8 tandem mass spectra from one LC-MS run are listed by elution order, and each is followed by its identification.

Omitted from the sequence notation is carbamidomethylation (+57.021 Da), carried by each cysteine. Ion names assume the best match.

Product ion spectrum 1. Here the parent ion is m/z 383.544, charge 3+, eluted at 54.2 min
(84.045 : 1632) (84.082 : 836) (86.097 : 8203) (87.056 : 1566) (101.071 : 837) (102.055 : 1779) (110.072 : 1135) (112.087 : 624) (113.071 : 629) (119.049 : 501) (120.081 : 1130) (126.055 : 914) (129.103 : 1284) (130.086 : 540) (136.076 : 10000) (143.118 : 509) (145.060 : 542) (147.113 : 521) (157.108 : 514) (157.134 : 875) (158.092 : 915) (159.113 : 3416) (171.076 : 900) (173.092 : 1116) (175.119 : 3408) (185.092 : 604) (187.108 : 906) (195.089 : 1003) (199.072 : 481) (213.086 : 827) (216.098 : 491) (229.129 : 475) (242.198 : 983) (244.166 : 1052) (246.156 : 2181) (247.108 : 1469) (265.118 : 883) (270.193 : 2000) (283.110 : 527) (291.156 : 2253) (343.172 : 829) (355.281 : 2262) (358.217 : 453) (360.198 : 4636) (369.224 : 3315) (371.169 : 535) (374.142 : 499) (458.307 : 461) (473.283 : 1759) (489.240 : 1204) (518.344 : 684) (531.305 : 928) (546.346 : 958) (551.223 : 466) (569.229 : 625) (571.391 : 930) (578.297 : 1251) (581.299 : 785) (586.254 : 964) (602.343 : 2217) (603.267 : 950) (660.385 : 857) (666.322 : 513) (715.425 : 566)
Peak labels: y1 = 175.119, y2 = 246.156, y3 = 360.198, y4 = 489.240, b2 = 270.193, b4 = 546.346, b5 = 660.385, y1-H2O = 157.108, y1-NH3 = 158.092, y2-NH3 = 229.129, y3-NH3 = 343.172, y5-NH3 = 586.254, a2 = 242.198, a3 = 355.281, a4 = 518.344, imm(E-H2O) = 84.045, imm(L/I) = 86.097, imm(N) = 87.056, imm(E) = 102.055, imm(R-NH3) = 112.087, imm(Y) = 136.076
Putative IDs:
* RIIYNENAR (0.99)
Formula: C49H81N17O15 | Theoretical neutral mass: 1147.6098 Da | Intensity explained: 52% | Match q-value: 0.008

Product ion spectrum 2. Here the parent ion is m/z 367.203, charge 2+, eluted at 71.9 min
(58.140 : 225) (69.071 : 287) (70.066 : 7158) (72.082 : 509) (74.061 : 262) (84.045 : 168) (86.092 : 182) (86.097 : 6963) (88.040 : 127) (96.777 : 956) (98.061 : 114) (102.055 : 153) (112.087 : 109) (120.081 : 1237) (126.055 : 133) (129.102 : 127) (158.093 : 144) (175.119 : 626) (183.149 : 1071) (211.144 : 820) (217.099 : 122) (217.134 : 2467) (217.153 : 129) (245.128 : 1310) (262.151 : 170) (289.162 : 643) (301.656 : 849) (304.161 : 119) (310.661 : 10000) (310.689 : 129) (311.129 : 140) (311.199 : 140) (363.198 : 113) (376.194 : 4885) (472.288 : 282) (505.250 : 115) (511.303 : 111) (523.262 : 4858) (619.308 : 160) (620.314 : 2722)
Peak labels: y1 = 175.119, y3 = 289.162, y4 = 376.194, y5 = 523.262, y6 = 620.314, y6++ = 310.661, b2 = 211.144, y1-NH3 = 158.093, y5-H2O = 505.250, y6-H2O++ = 301.656, a2 = 183.149, internal PF-CO = 217.134, internal PF = 245.128, imm(P) = 70.066, imm(L/I) = 86.097, imm(R-NH3) = 112.087, imm(F) = 120.081
Putative IDs:
* IPFSGGR (0.99)
Formula: C33H52N10O9 | Theoretical neutral mass: 732.3919 Da | Intensity explained: 90% | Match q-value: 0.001

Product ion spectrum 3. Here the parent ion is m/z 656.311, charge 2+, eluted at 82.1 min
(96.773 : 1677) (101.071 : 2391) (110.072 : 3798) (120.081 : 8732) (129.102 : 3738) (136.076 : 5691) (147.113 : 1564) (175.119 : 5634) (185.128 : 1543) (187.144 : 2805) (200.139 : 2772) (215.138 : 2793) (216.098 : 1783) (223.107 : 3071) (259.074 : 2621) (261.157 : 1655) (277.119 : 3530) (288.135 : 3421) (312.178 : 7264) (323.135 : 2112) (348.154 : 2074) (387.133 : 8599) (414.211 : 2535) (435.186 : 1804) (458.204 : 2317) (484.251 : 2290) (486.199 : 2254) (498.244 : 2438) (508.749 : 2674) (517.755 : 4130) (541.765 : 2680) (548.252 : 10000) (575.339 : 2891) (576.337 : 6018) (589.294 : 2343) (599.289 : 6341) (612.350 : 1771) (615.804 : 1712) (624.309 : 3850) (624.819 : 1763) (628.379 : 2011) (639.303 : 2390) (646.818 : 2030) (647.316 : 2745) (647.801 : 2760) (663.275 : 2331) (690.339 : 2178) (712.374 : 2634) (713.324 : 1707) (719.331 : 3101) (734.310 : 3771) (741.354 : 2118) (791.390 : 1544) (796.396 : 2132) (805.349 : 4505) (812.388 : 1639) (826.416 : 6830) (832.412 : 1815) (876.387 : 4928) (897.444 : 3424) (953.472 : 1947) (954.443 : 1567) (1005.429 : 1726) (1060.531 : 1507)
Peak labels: y1 = 175.119, y2 = 312.178, y4 = 498.244, y5 = 599.289, y6 = 712.374, y7 = 826.416, b2 = 259.074, b3 = 387.133, b4 = 486.199, b6 = 713.324, b3-CH4SO = 323.135, a4 = 458.204, parent-CH4SO++ = 624.309, parent-NH3++ = 647.801, imm(Q) = 101.071, imm(H) = 110.072
Putative IDs:
* [Gln->pyro-Glu]-QM[Oxidation]QVNLTADHR (0.99)
Formula: C53H86N18O19S | Theoretical neutral mass: 1310.6037 Da | Intensity explained: 31% | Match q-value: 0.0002

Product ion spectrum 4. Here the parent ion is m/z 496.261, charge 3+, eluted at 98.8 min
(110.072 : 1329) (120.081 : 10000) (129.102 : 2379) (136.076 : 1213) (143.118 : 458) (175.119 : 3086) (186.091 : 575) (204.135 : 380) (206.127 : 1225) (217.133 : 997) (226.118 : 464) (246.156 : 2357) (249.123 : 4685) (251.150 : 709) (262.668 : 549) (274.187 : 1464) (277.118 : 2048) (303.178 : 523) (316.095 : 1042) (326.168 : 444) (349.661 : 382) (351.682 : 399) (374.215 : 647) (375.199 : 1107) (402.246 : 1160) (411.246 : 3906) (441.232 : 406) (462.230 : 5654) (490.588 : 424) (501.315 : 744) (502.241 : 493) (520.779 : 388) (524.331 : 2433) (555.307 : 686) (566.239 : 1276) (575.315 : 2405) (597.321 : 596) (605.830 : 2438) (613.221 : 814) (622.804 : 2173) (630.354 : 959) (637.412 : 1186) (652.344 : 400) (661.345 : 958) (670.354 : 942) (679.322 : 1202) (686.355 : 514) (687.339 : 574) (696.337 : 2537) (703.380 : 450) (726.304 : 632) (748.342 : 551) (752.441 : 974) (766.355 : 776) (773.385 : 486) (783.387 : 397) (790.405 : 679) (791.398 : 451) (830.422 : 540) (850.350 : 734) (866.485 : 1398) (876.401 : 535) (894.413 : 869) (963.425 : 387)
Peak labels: y1 = 175.119, y2 = 274.187, y3 = 411.246, y3++ = 206.127, y4 = 524.331, y4++ = 262.668, y5 = 637.412, y6 = 752.441, y7 = 866.485, y9++ = 555.307, y10++ = 605.830, y11++ = 670.354, b2 = 277.118, b7 = 850.350, y10-NH3++ = 597.321, y11-H2O++ = 661.345, a2 = 249.123, parent-NH3+++ = 490.588, internal LH = 251.150, imm(H) = 110.072, imm(F) = 120.081
Putative IDs:
* FETDKNDLLHVR (0.99)
Formula: C65H103N19O21 | Theoretical neutral mass: 1485.7576 Da | Intensity explained: 50% | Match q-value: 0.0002

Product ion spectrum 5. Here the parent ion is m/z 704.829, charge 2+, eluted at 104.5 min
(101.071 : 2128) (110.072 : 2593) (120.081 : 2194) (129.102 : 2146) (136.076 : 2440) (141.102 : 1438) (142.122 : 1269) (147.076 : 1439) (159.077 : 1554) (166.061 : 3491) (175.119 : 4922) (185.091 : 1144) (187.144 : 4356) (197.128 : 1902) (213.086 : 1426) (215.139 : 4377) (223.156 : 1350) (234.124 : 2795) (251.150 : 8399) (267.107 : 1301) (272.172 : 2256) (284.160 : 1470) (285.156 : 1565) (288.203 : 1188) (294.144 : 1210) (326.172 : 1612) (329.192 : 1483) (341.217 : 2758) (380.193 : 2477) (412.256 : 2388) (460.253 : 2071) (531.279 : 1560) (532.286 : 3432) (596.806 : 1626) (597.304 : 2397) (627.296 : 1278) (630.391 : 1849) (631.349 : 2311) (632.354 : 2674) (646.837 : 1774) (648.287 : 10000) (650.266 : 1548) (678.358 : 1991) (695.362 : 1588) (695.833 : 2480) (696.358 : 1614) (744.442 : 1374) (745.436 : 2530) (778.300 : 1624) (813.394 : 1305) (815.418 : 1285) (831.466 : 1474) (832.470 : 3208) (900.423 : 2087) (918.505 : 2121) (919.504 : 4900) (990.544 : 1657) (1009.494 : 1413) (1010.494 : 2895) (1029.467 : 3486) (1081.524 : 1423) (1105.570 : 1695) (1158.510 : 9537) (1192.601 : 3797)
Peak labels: y1 = 175.119, y5 = 627.296, y7 = 813.394, y8 = 900.423, y9 = 1029.467, y10 = 1158.510, y11++ = 648.287, b2 = 251.150, b3 = 380.193, a2 = 223.156, imm(H) = 110.072, imm(F) = 120.081
Putative IDs:
* IHEESSVSSMFR (0.99)
Formula: C59H93N17O21S | Theoretical neutral mass: 1407.6453 Da | Intensity explained: 31% | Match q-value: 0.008

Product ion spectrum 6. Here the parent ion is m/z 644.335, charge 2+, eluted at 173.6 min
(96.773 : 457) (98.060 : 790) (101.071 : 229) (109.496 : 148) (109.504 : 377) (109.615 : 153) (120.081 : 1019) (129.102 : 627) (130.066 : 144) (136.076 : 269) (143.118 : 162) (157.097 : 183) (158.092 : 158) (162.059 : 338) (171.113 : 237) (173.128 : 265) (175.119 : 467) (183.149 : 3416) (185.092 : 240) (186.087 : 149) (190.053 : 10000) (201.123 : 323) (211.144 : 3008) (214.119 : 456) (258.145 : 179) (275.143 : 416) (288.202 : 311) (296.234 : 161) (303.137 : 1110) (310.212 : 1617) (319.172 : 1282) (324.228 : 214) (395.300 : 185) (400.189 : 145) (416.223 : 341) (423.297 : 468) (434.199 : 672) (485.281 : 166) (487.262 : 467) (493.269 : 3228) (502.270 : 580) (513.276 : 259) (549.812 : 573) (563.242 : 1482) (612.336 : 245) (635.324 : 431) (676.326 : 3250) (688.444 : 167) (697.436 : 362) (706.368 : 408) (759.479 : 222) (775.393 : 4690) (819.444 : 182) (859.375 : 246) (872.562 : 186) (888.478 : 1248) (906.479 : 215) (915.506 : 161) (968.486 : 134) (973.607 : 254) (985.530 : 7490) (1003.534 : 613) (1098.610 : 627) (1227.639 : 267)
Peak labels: y1 = 175.119, y3 = 319.172, y6 = 676.326, y7 = 775.393, y8 = 888.478, y9 = 985.530, y9++ = 493.269, y10 = 1098.610, y10++ = 549.812, b1 = 190.053, b2 = 303.137, b3 = 400.189, b4 = 513.276, b5 = 612.336, y1-NH3 = 158.092, a1 = 162.059, a2 = 275.143, a4 = 485.281, parent-H2O++ = 635.324, internal IP-CO = 183.149, internal IP = 211.144, internal PIV = 310.212, internal IPI = 324.228, internal IPIV = 423.297
Putative IDs:
* [Acetyl]-M[Oxidation]IPIVVEESGR (0.99)
Formula: C55H94N14O19S | Theoretical neutral mass: 1286.6540 Da | Intensity explained: 76% | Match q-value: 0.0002

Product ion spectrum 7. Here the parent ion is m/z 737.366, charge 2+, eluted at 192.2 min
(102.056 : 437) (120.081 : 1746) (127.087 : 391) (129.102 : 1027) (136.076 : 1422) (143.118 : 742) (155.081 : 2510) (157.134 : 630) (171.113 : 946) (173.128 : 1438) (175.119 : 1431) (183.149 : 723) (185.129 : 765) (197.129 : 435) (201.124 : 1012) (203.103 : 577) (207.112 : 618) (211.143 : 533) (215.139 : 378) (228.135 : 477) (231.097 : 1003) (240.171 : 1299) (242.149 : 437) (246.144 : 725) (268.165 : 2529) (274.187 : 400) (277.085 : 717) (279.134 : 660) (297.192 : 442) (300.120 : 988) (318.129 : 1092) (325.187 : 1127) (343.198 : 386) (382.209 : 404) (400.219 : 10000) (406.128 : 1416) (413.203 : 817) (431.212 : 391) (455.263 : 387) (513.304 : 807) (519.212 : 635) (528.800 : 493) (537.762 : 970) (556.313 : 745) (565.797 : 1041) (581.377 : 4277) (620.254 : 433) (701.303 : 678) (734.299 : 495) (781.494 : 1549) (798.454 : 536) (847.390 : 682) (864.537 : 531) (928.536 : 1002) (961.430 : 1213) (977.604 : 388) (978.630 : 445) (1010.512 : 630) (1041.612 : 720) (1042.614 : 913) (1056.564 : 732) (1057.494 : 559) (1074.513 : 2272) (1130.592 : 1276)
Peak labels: y3 = 246.144, y5 = 400.219, y6 = 513.304, b2 = 277.085, b3 = 406.128, b4 = 519.212, b5 = 620.254, b7 = 734.299, b8 = 847.390, b9 = 961.430, b10 = 1074.513, y3-H2O = 228.135, b10-CH4SO = 1010.512, b10-NH3 = 1057.494, internal LPG = 268.165, internal NLP = 325.187, internal NLPG = 382.209, imm(E) = 102.056
Putative IDs:
* M[Oxidation]EELTGGLNLPGLGG (0.99)
Formula: C62H104N16O23S | Theoretical neutral mass: 1472.7181 Da | Intensity explained: 38% | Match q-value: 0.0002

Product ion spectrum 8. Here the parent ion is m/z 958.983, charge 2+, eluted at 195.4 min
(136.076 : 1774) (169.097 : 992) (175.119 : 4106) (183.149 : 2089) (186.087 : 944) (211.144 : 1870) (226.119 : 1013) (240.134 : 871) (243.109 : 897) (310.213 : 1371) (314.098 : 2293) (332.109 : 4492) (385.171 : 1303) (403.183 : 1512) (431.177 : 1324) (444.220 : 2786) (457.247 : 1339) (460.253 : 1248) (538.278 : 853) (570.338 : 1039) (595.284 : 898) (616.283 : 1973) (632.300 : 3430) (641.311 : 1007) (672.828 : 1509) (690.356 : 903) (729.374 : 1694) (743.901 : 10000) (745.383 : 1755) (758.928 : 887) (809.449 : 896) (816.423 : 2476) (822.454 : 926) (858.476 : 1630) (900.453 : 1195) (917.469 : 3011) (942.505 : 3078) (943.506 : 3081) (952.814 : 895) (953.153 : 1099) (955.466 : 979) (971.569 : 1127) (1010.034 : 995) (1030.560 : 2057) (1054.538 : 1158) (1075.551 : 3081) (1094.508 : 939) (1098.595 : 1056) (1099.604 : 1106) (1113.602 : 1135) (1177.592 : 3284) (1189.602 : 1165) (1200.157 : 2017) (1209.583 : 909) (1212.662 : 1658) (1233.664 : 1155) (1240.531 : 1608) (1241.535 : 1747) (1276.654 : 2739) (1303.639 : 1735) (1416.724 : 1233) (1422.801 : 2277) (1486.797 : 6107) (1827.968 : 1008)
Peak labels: y1 = 175.119, y4 = 460.253, y6 = 632.300, y7 = 745.383, y8 = 816.423, y9 = 917.469, y10 = 1030.560, y11 = 1177.592, y12 = 1276.654, y14 = 1486.797, y14++ = 743.901, b3 = 332.109, b4 = 431.177, b6 = 641.311, y9-NH3 = 900.453, y12-CH4SO = 1212.662, y14-CH4SO = 1422.801, b3-H2O = 314.098, a4 = 403.183, internal PI-CO = 183.149, internal PI = 211.144, internal VPI = 310.213, internal PIVM[Oxidation] = 457.247
Putative IDs:
* ESDVPIVM[Oxidation]LTALGDVADR (0.99)
Formula: C81H137N21O30S | Theoretical neutral mass: 1915.9561 Da | Intensity explained: 53% | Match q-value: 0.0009

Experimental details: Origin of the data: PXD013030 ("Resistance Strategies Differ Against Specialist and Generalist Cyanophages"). Recorded for this sample: organism: Synechococcus; treatment: cyanophage infection. The proteins had been digested by trypsin. Instrument and fragmentation method: Q Exactive, HCD.